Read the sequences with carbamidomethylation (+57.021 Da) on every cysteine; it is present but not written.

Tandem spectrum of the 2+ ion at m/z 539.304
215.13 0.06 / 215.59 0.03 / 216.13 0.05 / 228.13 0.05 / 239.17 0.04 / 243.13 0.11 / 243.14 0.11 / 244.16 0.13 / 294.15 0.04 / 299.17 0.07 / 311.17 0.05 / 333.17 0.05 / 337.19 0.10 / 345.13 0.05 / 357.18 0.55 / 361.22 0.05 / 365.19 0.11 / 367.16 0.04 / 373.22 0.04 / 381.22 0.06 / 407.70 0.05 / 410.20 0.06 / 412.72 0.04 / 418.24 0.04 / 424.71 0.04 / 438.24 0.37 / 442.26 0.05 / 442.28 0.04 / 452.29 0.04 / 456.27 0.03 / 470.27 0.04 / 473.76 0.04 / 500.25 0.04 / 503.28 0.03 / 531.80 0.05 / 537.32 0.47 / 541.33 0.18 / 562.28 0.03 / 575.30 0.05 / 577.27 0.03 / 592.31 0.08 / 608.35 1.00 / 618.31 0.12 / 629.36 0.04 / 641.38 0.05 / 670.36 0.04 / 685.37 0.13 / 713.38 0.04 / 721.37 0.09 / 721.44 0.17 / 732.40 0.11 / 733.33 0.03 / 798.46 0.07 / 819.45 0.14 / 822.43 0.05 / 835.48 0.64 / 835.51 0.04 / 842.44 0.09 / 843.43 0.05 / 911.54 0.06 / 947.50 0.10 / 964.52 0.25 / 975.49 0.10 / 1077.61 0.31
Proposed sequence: IENIAVGHPK
Estimated confidence: 99%
Could also be: none close
Modifications: none; Share of listed intensity explained: 63%; Cleavages seen: 8 of 9; Organism: Caulobacter vibrioides; Neutral mass: 1076.593 Da; Specificity: one end was not made by the enzyme
Annotated peaks:
215.13 0.06 ? / 215.59 0.03 ? / 216.13 0.05 ? / 228.13 0.05 int NI / 239.17 0.04 ? / 243.13 0.11 ? / 243.14 0.11 b2 / 244.16 0.13 y2 / 294.15 0.04 ? / 299.17 0.07 int NIA / 311.17 0.05 ? / 333.17 0.05 ? / 337.19 0.10 ? / 345.13 0.05 ? / 357.18 0.55 b3 / 361.22 0.05 y7^2 / 365.19 0.11 int AVGH / 367.16 0.04 ? / 373.22 0.04 ? / 381.22 0.06 y3 / 407.70 0.05 ? / 410.20 0.06 ? / 412.72 0.04 ? / 418.24 0.04 y8^2 / 424.71 0.04 ? / 438.24 0.37 y4 / 442.26 0.05 a4 / 442.28 0.04 ? / 452.29 0.04 ? / 456.27 0.03 ? / 470.27 0.04 b4 / 473.76 0.04 y9-H2O^2 / 500.25 0.04 ? / 503.28 0.03 ? / 531.80 0.05 ? / 537.32 0.47 y5 / 541.33 0.18 ? / 562.28 0.03 ? / 575.30 0.05 ? / 577.27 0.03 ? / 592.31 0.08 ? / 608.35 1.00 y6 / 618.31 0.12 ? / 629.36 0.04 ? / 641.38 0.05 ? / 670.36 0.04 ? / 685.37 0.13 ? / 713.38 0.04 ? / 721.37 0.09 ? / 721.44 0.17 y7 / 732.40 0.11 ? / 733.33 0.03 ? / 798.46 0.07 ? / 819.45 0.14 ? / 822.43 0.05 ? / 835.48 0.64 y8 / 835.51 0.04 ? / 842.44 0.09 ? / 843.43 0.05 ? / 911.54 0.06 ? / 947.50 0.10 y9-NH3 / 964.52 0.25 y9 / 975.49 0.10 ? / 1077.61 0.31 precursor

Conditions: Derived from Caulobacter vibrioides NA1000. Conditions of this sample: strain: NA1000; medium: PYE. Proteins were cut into peptides with trypsin. Note that the instrument was timsTOF Pro.